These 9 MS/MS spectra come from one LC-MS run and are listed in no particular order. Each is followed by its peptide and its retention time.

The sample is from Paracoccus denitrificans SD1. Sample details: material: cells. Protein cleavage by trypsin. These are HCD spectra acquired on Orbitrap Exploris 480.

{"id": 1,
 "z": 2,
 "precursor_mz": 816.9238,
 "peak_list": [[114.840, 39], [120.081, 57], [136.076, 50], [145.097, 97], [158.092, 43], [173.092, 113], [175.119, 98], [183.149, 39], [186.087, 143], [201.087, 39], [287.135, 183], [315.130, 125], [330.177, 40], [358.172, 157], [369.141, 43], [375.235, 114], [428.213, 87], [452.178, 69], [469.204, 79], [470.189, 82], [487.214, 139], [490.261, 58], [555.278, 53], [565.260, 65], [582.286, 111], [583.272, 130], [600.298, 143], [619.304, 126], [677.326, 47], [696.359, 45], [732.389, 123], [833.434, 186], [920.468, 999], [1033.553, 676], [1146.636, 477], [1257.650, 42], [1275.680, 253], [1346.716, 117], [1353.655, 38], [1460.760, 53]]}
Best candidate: TANAELISTIEDSLR
Confidence in the match: 99%
Fragment annotation: a(2) 145.097, y(1)-NH3 158.092, b(2) 173.092, y(1) 175.119, int. AN 186.087, int. AE 201.087, b(3) 287.135, int. NAE 315.130, a(4) 330.177, b(4) 358.172, y(3) 375.235, int. NAEL 428.213, b(5)-H2O 469.204, b(5)-NH3 470.189, b(5) 487.214, y(4) 490.261, b(6)-H2O 582.286, b(6)-NH3 583.272, b(6) 600.298, y(5) 619.304, b(7)-NH3 696.359, y(6) 732.389, y(7) 833.434, y(8) 920.468, y(9) 1033.553, y(10) 1146.636, y(11) 1275.680, y(12) 1346.716, y(13) 1460.760
Eluted at 91.7 min

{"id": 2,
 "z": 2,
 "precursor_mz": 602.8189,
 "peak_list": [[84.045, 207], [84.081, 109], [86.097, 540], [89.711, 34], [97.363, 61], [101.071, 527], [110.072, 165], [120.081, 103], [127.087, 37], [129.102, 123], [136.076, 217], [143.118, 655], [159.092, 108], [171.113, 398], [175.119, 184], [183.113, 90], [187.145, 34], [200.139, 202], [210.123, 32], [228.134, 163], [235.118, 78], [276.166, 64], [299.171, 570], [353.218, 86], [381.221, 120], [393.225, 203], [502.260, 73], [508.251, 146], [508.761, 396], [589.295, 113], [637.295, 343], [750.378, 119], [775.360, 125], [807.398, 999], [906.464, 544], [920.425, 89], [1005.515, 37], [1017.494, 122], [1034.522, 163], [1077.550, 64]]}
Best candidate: AVQVGIEDAFR
Confidence in the match: 99%
Fragment annotation: imm E-H2O 84.045, imm L/I 86.097, imm Q 101.071, imm F 120.081, a(2) 143.118, b(2) 171.113, y(1) 175.119, int. VQ-CO 200.139, int. VQ 228.134, b(3) 299.171, y(3) 393.225, y(4) 508.251, y(9)-H2O 2+ 508.761, y(5) 637.295, y(6) 750.378, y(7) 807.398, y(8) 906.464, y(9)-NH3 1017.494, y(9) 1034.522
Eluted at 57.3 min

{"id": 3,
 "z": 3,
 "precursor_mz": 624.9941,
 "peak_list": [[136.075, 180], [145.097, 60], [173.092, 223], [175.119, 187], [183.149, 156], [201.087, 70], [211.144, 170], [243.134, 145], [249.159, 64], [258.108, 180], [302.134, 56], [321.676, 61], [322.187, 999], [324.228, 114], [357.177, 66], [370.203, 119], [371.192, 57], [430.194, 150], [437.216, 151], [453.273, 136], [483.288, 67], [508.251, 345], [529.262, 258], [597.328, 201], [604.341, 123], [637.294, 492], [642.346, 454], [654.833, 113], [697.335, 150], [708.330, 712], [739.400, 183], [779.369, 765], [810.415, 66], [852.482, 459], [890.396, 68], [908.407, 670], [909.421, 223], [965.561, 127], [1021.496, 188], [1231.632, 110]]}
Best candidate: TAEQVLPLIEAAEADFR
Confidence in the match: 99%
Fragment annotation: a(2) 145.097, b(2) 173.092, y(1) 175.119, int. LP-CO 183.149, int. AE 201.087, int. LP 211.144, int. IE 243.134, int. EQ 258.108, b(3) 302.134, y(2) 322.187, int. LPL 324.228, int. EQV 357.177, b(4) 430.194, y(3) 437.216, int. PLIE 453.273, y(4) 508.251, b(5) 529.262, y(5) 637.294, b(6) 642.346, y(6) 708.330, b(7) 739.400, y(7) 779.369, b(8) 852.482, y(8)-H2O 890.396, y(8) 908.407, b(9) 965.561, y(9) 1021.496, y(11) 1231.632
Eluted at 106.1 min

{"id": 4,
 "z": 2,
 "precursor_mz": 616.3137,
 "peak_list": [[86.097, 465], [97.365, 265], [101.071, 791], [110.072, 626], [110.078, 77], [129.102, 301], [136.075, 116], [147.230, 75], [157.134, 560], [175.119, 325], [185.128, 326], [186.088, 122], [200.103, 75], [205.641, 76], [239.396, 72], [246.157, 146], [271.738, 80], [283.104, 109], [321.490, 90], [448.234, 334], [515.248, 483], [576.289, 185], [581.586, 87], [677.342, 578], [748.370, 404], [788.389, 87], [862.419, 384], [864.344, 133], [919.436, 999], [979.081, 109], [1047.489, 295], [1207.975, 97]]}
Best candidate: LAQGNATQAMAR
Confidence in the match: 99%
Fragment annotation: imm L/I 86.097, imm Q 101.071, a(2) 157.134, y(1) 175.119, b(2) 185.128, int. QG 186.088, int. AQ 200.103, y(2) 246.157, y(4) 448.234, y(10)-H2O 2+ 515.248, y(5) 576.289, y(6) 677.342, y(7) 748.370, y(8) 862.419, y(9) 919.436, y(10) 1047.489
Eluted at 17.0 min

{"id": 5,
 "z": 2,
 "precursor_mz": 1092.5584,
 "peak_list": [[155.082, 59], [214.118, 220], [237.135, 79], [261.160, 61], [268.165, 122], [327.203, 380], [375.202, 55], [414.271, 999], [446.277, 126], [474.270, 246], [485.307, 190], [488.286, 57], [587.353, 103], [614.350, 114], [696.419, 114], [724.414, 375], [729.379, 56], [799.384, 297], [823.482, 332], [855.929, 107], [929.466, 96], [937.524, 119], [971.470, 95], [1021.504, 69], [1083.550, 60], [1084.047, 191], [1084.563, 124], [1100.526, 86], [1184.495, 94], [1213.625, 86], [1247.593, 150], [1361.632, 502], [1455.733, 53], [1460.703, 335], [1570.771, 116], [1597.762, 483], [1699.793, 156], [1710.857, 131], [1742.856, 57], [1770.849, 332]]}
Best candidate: VNLFIHVNFENQDEAPGLK
Confidence in the match: 99%
Fragment annotation: int. PG 155.082, b(2) 214.118, int. HV 237.135, int. LF 261.160, int. PGL 268.165, b(3) 327.203, int. NLF 375.202, y(4) 414.271, a(4) 446.277, b(4) 474.270, y(5) 485.307, int. NLFI 488.286, b(5) 587.353, y(6) 614.350, a(6) 696.419, b(6) 724.414, y(7) 729.379, y(14) 2+ 799.384, b(7) 823.482, y(15) 2+ 855.929, y(16) 2+ 929.466, b(8) 937.524, y(9) 971.470, prec-H2O 2+ 1083.550, prec-NH3 2+ 1084.047, y(10) 1100.526, b(10) 1213.625, y(11) 1247.593, y(12) 1361.632, b(12) 1455.733, y(13) 1460.703, b(13) 1570.771, y(14) 1597.762, b(14) 1699.793, y(15) 1710.857, a(15) 1742.856, b(15) 1770.849
Eluted at 78.3 min

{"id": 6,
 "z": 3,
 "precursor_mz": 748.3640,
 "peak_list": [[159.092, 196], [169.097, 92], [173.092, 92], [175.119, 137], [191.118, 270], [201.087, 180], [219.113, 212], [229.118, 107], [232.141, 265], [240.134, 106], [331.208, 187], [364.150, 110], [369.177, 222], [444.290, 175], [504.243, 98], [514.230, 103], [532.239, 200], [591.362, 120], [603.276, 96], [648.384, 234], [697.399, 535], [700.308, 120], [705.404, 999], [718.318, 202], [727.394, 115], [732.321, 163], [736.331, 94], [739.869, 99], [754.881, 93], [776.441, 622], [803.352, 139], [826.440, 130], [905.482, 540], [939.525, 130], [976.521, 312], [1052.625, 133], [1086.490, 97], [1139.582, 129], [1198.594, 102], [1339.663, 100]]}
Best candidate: AFETTWPAAEYAEAGGFLVGR
Confidence in the match: 99%
Fragment annotation: imm W 159.092, int. PA 169.097, int. AE-CO 173.092, y(1) 175.119, a(2) 191.118, int. AE 201.087, b(2) 219.113, y(2) 232.141, int. PAA 240.134, y(3) 331.208, int. AEY 364.150, int. PAAE 369.177, y(4) 444.290, b(5)-H2O 532.239, y(5) 591.362, int. PAAEYA 603.276, y(6) 648.384, y(7) 705.404, b(6)-H2O 718.318, b(6) 736.331, y(8) 776.441, y(9) 905.482, y(10) 976.521, b(10)-H2O 1086.490, y(11) 1139.582, y(13) 1339.663
Eluted at 97.6 min

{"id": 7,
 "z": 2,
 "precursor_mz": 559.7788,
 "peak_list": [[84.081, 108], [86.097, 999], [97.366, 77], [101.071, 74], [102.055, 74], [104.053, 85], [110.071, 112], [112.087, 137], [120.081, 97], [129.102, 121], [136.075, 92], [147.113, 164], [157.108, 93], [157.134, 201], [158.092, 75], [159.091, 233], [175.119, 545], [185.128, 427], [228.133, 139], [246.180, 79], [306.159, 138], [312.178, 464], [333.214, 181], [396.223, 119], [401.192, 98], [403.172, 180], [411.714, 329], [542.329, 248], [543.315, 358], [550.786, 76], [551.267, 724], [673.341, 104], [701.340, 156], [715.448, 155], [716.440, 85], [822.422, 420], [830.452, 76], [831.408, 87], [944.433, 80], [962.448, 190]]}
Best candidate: RMGENIWGR
Confidence in the match: 99%
Fragment annotation: imm L/I 86.097, imm E 102.055, imm M 104.053, imm R-NH3 112.087, y(1)-H2O 157.108, y(1)-NH3 158.092, imm W 159.091, y(1) 175.119, y(3)-NH3 401.192, prec-NH3 2+ 551.267, a(6) 673.341, b(6) 701.340, y(7) 831.408, b(8) 944.433, y(8) 962.448
Eluted at 33.5 min

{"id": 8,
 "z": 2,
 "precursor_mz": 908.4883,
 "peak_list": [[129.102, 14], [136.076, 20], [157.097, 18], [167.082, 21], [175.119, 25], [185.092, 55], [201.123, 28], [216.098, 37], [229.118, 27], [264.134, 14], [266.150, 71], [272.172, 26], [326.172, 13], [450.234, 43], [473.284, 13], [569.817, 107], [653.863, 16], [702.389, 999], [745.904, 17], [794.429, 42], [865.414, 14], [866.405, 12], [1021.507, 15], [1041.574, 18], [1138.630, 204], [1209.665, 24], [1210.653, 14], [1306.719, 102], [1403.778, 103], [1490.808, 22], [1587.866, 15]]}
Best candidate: EVPSPPAPPTMVELVPR
Confidence in the match: 99%
Fragment annotation: int. PS-CO 157.097, int. PS-H2O 167.082, y(1) 175.119, int. PS 185.092, a(2) 201.123, b(2) 229.118, int. PPA 266.150, y(2) 272.172, b(3) 326.172, int. PSPPA 450.234, y(10) 2+ 569.817, y(12) 2+ 653.863, y(13) 2+ 702.389, y(14) 2+ 745.904, y(15) 2+ 794.429, y(9) 1041.574, y(10) 1138.630, y(11) 1209.665, y(12) 1306.719, y(13) 1403.778, y(14) 1490.808, y(15) 1587.866
Eluted at 80.4 min

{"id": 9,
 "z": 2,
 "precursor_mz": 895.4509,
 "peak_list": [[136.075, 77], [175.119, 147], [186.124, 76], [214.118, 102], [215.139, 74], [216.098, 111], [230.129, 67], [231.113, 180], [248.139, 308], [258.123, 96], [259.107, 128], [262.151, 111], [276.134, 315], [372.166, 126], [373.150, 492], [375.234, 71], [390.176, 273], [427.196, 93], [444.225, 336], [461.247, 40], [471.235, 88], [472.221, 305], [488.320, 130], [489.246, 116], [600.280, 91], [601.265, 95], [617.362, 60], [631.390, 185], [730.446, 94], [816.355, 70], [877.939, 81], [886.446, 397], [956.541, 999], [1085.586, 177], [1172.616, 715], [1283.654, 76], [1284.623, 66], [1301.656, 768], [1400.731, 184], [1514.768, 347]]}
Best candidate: QFNVESEPELELLSR
Confidence in the match: 99%
Fragment annotation: y(1) 175.119, int. NV-CO 186.124, int. NV 214.118, a(2) 248.139, b(2)-H2O 258.123, b(2)-NH3 259.107, y(2) 262.151, b(2) 276.134, b(3)-H2O 372.166, b(3)-NH3 373.150, y(3) 375.234, b(3) 390.176, a(4) 461.247, b(4)-H2O 471.235, b(4)-NH3 472.221, y(4) 488.320, b(4) 489.246, b(5)-H2O 600.280, b(5)-NH3 601.265, y(5) 617.362, y(6) 730.446, b(7)-H2O 816.355, prec-H2O 2+ 886.446, y(8) 956.541, y(9) 1085.586, y(10) 1172.616, y(11)-H2O 1283.654, y(11)-NH3 1284.623, y(11) 1301.656, y(12) 1400.731, y(13) 1514.768
Eluted at 78.1 min